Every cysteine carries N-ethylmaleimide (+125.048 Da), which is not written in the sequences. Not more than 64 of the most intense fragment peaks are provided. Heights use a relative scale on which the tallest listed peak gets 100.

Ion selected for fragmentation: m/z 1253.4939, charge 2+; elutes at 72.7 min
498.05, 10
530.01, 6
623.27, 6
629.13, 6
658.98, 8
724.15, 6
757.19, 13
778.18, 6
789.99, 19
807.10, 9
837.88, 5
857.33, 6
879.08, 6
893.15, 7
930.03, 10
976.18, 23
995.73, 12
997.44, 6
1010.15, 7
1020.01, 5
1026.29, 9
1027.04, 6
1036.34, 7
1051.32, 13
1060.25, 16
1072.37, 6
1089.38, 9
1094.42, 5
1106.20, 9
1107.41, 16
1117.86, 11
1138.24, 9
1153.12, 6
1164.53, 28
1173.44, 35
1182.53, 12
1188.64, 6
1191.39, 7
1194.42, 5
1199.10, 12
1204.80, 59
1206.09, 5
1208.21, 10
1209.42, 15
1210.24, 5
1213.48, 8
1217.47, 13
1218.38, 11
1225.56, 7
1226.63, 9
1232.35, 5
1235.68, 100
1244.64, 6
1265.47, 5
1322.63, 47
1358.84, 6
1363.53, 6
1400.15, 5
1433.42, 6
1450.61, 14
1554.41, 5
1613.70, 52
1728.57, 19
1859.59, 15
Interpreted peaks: 530.01 y4+, 658.98 y5+ +E, 789.99 y6+ +M, 976.18 y8+ +SV, 1107.41 y9+ +M, 1164.53 y10+ +G, 1265.47 y11+ +T, 1322.63 y12+ +G, 1450.61 y13+ +Q, 1613.70 y14+ +Y, 1728.57 y15+ +D, 1859.59 y16+ +M, 995.73 y17++ +M, 1060.25 y18++ +E, 1117.86 y19++ +D, 778.18 b7+, 893.15 b8+ +D, 1089.38 y9-H2O+, 1433.42 y13-NH3+, 1051.32 y18-H2O++, 498.05 b5-H2O+, 629.13 b6-H2O+, 1213.48 a11+, 1244.64 precursor-H2O++
Match: EAADEMMDYQGTGMSVMEMSHR (prob. 0.99)
Error: -0.3 ppm; Matched intensity: 43%; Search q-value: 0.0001; Residues whose order the peaks leave open: E1-A3, S15-V16, M19-R22

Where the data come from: Proteins were cut into peptides with trypsin. Setup: Orbitrap Fusion Lumos, CID. Fragment masses are of low resolution, good to about 0.5 m/z.